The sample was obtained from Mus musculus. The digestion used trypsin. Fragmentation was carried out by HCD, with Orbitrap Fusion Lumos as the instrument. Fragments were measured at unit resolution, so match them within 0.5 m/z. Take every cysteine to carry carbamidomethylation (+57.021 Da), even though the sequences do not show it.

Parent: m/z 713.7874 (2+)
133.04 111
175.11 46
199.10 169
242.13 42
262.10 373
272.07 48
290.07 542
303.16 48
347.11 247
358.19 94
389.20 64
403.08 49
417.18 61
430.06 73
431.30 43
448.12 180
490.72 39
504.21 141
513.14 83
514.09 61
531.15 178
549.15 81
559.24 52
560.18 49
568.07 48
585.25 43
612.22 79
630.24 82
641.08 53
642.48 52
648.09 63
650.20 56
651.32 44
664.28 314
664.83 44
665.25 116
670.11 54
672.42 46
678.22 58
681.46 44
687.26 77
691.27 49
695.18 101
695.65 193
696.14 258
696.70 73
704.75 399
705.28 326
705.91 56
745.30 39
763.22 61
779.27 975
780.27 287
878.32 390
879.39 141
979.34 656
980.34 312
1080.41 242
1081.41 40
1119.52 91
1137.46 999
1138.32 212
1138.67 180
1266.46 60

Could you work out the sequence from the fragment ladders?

Precursor m/z 713.7874 at 2+ works out to 1425.560 Da neutral mass.

From the C-terminus, the y series, with water plus one proton (19.018) as its origin:
y1 175.11: +156.09 = R
y2 303.16: +128.05 = K/Q
y3 417.18: +114.02 = N
y4 504.21: +87.03 = S
y5 664.28: +160.07 = C(+57.02)
y6 779.27: +114.99 = D
y7 878.32: +99.05 = V
y8 979.34: +101.02 = T
y9 1080.41: +101.07 = T
y10 1137.46: +57.05 = G
y11 1266.46: +129.00 = E
From the end of the y ladder to the whole peptide (MH+): 160.11 = C(+57.02)

The b-ion series, read from the N-terminus, with a start of 1.007 (one proton):
b2 290.07: +289.06 = maybe C(+57.02) + E; order not shown
b3 347.11: +57.04 = G
b4 448.12: +101.01 = T
b5 549.15: +101.03 = T
b6 648.09: +98.94 = V
b7 763.22: +115.13 = D

Match: CEGTTVDCSNQR, calculated mass 1425.561 Da. The mass differences alone cannot distinguish K from Q.

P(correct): 99%
Peak assignments:
- 175.11: y1 +R
- 303.16: y2 +Q
- 417.18: y3 +N
- 504.21: y4 +S
- 664.28: y5 +C
- 779.27: y6 +D
- 878.32: y7 +V
- 979.34: y8 +T
- 1080.41: y9 +T
- 1137.46: y10 +G
- 1266.46: y11 +E
- 290.07: b2 +CE
- 347.11: b3 +G
- 448.12: b4 +T
- 549.15: b5 +T
- 648.09: b6 +V
- 763.22: b7 +D
- 1119.52: y10-H2O
- 272.07: b2-H2O
- 430.06: b4-H2O
- 531.15: b5-H2O
- 630.24: b6-H2O
- 745.30: b7-H2O
- 133.04: a1
- 262.10: a2
- 704.75: parent-H2O^2+
- 780.27: y6 iso1
- 879.39: y7 iso1
- 980.34: y8 iso1
- 1081.41: y9 iso1
- 1138.32: y10 iso1